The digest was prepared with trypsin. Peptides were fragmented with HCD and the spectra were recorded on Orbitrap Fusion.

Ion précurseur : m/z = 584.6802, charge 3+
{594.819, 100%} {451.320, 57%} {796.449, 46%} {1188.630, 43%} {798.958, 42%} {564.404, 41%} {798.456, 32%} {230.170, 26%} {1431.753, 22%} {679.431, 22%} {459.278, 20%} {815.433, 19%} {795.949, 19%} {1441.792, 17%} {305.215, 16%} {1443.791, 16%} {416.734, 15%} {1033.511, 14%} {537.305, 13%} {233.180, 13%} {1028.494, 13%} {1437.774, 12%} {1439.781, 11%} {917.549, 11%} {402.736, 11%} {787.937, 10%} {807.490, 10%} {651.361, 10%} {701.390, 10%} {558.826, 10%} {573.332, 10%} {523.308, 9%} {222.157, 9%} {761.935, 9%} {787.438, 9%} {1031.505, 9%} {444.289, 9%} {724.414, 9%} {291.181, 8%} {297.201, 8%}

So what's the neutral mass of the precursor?
M = (m/z − 1.00728) × 3 = 1751.019 Da.

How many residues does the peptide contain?
Length: 9 residues.

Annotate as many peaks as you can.
305.215 (cleaved tag), 451.320 (y1), 537.305 (b6(2+)), 564.404 (y2), 573.332 (b2-NH3), 594.819 (b7(2+)), 651.361 (b8(2+)), 679.431 (y3), 701.390 (b3-NH3), 807.490 (y4), 1188.630 (b7)

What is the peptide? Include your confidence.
{"[+304.2071]-REQARQDLK[+304.2071]": 0.85, "none of these": 0.15}

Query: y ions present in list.
y1, y2, y3 and y4.

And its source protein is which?
Kinesin-1 heavy chain (Kif5b, Q2PQA9), residues 775 to 783.

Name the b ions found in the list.
b6, b7 and b8.